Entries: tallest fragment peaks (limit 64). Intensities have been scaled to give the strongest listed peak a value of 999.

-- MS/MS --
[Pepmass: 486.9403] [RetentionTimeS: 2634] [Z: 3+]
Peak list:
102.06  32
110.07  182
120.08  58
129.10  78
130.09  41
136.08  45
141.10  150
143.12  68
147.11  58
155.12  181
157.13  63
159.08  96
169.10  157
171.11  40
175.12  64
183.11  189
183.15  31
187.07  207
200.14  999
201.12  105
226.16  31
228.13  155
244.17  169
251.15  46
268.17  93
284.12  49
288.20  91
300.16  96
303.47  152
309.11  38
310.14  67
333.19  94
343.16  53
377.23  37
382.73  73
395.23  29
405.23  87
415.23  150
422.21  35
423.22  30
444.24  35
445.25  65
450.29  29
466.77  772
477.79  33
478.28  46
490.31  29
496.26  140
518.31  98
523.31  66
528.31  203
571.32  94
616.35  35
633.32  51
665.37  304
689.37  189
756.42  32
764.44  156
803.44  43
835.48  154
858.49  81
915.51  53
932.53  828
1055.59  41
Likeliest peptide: NIDALPAVHIGNPK
Assignment confidence: high
Other possibilities: -
Molecular formula: C65H107N19O19
Intensity explained: 73%
Bond coverage: 11 of 13
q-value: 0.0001
Source protein: Phenylalanine--tRNA ligase beta subunit (beta-PheRS, Q9VCA5)
Position in protein: 428-441
Species: Drosophila melanogaster
Neutral mass: 1457.799 Da
Order taken from the database: N1-I2, G11-N12
Assignments:
a2	200.14
y9	932.53
y9²⁺	466.77
y6	665.37
internal DA	187.07
y5	528.31
immonium H	110.07
y2	244.17
internal PA	169.10
y7	764.44
b2	228.13
y8	835.48
internal PA-CO	141.10
y4	415.23
internal PAVHI	518.31
internal DA-CO	159.08
internal IDA	300.16
y6²⁺	333.19
internal PAV	268.17
internal PAVH	405.23
y1-H2O	129.10
y7²⁺	382.73
internal AV-CO	143.12
y10²⁺	523.31
y1	147.11
b3	343.16
y9-NH3	915.51
internal HI	251.15
y1-NH3	130.09
internal AV	171.11
internal HIGN	422.21
y12²⁺	616.35
y2-H2O	226.16

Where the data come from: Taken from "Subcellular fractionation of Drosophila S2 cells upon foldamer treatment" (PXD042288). The biological source of the sample is Drosophila melanogaster. The study examines how synthetic foldamers that mimic double-stranded DNA affect the chromatin-bound proteome, with a focus on interference with the origin recognition complex. Drosophila cells were grown with 10 µM foldamer or without foldamer for 48 h, then separated into subcellular fractions for proteomic comparison. Sample details: material: cultured cells; medium: Schneider's Drosophila medium; time: 48 h. Proteolytic enzyme: trypsin. Precursors were fragmented using HCD; instrument: Q Exactive HF.